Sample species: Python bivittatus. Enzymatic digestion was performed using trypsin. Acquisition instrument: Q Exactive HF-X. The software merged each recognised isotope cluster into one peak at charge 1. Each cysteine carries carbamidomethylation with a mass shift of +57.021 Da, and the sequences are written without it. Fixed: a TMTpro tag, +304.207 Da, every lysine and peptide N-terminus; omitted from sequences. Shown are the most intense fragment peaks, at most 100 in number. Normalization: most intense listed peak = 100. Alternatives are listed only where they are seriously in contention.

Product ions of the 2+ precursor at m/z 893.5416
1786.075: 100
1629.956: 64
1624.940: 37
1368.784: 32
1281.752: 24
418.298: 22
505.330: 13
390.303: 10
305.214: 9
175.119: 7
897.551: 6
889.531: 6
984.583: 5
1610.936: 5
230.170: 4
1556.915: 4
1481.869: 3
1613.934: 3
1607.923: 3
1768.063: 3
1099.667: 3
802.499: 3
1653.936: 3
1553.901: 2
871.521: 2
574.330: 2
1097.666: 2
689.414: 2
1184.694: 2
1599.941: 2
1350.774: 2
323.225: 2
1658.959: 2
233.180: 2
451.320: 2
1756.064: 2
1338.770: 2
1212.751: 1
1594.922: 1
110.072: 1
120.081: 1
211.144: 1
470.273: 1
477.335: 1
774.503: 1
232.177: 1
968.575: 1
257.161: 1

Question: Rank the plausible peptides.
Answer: ISPSLSPLISNVVR (very strong, 99%)

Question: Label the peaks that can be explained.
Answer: y1 175.119; y2-NH3 257.161; cleaved tag 305.214; a1 390.303; b1 418.298; y4-NH3 470.273; a2 477.335; b2 505.330; y5 574.330; b4 689.414; a5 774.503; b5 802.499; b6-H2O 871.521; b6 889.531; y8 897.551; b7-H2O 968.575; y9 984.583; y10 1097.666; b8 1099.667; y11 1184.694; b9 1212.751; y12 1281.752; y13-H2O 1350.774; y13 1368.784; precursor 1786.075

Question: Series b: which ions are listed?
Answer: b1, b2, b4, b5, b6, b8 and b9.

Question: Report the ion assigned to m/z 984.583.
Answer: The peak at m/z 984.583 is assigned to y9, which represents the last 9 residues (SPLISNVVR), charge 1+.

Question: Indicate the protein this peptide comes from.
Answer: BRISC and BRCA1-A complex member 2 (BABAM2, A0A9F5III0), residues 10 to 23.

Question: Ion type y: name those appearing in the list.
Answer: y1, y5, y8, y9, y10, y11, y12 and y13.